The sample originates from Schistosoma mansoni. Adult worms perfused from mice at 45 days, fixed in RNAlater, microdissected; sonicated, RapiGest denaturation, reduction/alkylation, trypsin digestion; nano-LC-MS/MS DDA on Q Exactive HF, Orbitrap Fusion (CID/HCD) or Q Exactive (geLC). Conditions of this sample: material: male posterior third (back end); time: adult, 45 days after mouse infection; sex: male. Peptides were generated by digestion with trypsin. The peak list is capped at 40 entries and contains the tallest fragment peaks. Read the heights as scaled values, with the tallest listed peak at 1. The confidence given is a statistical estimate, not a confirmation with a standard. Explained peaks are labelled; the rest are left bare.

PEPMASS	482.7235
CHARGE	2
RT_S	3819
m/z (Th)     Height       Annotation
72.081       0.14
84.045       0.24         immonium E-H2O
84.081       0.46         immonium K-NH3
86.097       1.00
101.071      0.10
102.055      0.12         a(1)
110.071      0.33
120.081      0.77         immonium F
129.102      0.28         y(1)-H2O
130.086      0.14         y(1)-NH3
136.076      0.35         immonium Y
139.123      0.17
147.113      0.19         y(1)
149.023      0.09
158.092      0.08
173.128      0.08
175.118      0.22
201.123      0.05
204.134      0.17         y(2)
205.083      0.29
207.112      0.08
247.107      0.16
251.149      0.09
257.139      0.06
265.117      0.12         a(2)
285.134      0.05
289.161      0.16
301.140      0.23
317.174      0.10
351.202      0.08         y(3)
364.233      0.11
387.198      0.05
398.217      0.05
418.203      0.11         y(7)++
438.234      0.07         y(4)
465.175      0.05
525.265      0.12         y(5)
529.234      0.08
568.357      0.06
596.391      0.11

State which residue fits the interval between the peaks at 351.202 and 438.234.
A gap of 87.032 fits serine (S), residue mass 87.032.

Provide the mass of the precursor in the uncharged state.
963.432 Da. Working: subtract the proton mass 1.00728 from the m/z, then multiply by 2.

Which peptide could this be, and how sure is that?
#1 EYFSSFGK 99%

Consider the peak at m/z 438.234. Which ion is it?
Ion: y(4). m/z: 438.234. Corresponds to the last 4 residues (SFGK), charge 1+.

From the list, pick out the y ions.
y1, y2, y3, y4, y5 and y7.

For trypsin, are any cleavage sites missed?
No site was missed.

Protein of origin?
Heterogeneous nuclear ribonucleoprotein,putative (G4LYB8), residues 152 to 159.